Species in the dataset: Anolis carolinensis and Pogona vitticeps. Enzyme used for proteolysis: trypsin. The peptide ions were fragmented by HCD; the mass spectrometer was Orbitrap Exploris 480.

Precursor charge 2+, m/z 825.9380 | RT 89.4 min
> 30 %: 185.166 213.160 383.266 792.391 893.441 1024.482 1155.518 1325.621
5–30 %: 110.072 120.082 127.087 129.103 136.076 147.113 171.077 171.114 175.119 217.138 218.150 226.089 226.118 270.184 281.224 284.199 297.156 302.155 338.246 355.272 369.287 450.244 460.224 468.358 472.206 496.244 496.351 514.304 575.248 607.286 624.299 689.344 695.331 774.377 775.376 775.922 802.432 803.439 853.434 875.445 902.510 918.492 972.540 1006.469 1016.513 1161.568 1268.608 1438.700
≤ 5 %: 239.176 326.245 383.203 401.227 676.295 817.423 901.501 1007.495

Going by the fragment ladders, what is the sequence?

With m/z 825.9380 and charge 2+, the precursor has a neutral mass of 1649.861 Da.

The y series is read from the C-terminus and starts from water plus a proton (19.018):
y1 147.113: +128.095 = K
y2 218.150: +71.037 = A
y4 496.244: +278.094 = a gap, perhaps D + Y, or F + M, or M + M(+15.99)
y5 624.299: +128.055 = Q
y6 695.331: +71.032 = A
y7 792.391: +97.060 = P
y8 893.441: +101.050 = T
y9 1024.482: +131.041 = M
y10 1155.518: +131.036 = M
y11 1268.608: +113.090 = L/I
y12 1325.621: +57.013 = G
y13 1438.700: +113.079 = L/I
Gap between the last y ion and the whole peptide (MH+): 212.17 = a gap, perhaps L/I + V

Beginning at a proton (1.007), read the b ions from the N-terminus:
b2 213.160: +212.153 = a gap, perhaps L/I + V
b3 326.245: +113.085 = L/I
b4 383.266: +57.021 = G
b5 496.351: +113.085 = L/I

Partial sequence: (212.153 Da)LGLMMTPAQ(278.094 Da)AK. Mass does not tell L from I, so L stands for either.

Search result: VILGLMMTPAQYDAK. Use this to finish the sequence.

212.153: VI, 212.152 by calculation
278.094: YD, 278.090 by calculation
The whole peptide comes to 1649.852 Da, against 1649.861 measured.

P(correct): 99%
Peak assignments: 147.11 y1 +K; 218.15 y2 +A; 496.24 y4 +YD; 624.30 y5 +Q; 695.33 y6 +A; 792.39 y7 +P; 893.44 y8 +T; 1024.48 y9 +M; 1155.52 y10 +M; 1268.61 y11 +L; 1325.62 y12 +G; 1438.70 y13 +L; 213.16 b2 +VI; 326.25 b3 +L; 383.27 b4 +G; 496.35 b5 +L; 129.10 y1-H2O; 774.38 y7-H2O; 1006.47 y9-H2O; 185.17 a2; 355.27 a4; 468.36 a5; 817.42 parent-NH3^2; 171.11 internal-LG; 284.20 internal-ILG; 297.16 internal-PAQ; 302.16 internal-GLM; 575.25 internal-PAQYD; 136.08 imm Y